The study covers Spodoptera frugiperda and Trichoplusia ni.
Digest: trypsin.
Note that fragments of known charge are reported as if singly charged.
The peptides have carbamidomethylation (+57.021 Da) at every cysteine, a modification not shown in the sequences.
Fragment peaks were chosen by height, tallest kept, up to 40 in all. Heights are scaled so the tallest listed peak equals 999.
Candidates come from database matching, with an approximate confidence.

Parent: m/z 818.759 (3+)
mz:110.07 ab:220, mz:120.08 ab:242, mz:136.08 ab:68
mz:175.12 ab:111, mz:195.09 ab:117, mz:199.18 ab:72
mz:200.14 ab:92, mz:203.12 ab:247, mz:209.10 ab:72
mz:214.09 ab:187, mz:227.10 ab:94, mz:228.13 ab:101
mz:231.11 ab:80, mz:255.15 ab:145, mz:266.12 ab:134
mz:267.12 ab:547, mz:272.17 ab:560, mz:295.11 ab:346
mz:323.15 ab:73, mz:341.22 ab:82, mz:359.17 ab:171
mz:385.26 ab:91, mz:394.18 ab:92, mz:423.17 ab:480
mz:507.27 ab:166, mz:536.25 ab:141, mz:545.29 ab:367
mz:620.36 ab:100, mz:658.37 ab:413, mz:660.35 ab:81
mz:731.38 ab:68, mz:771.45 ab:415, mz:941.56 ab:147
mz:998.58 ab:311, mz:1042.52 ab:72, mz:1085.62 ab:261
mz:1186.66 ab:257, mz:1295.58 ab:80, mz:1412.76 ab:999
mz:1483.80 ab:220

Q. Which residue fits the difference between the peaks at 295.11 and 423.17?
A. The distance between the peaks is 128.06, which fits the residue mass of glutamine (Q), 128.06.

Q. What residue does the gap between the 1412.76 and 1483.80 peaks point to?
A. The peaks are 71.04 apart, matching alanine (A) with residue mass 71.04.

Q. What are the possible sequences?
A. M[Oxidation]FQLLQGHAPETSGGLLICLPR 0.99

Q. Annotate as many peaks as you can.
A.
mz,ion
1412.76,y13
272.17,y2
267.12,a2
423.17,b3
771.45,y6
658.37,y5
545.29,y4
295.11,b2
998.58,y9
1085.62,y10
1186.66,y11
120.08,imm F
1483.80,y14
110.07,imm H
359.17,b3-CH4SO
941.56,y8
255.15,y2-NH3
536.25,b4
266.12,GHA internal
195.09,GH internal
175.12,y1
228.13,GGL internal
227.10,PE internal
394.18,QGHA internal
385.26,y3
341.22,GGLL internal
231.11,b2-CH4SO
323.15,QGH internal
1042.52,b9
209.10,HA internal

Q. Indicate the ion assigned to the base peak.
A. Peak m/z 1412.76 -> y13: the last 13 residues (PETSGGLLICLPR), charge 1+.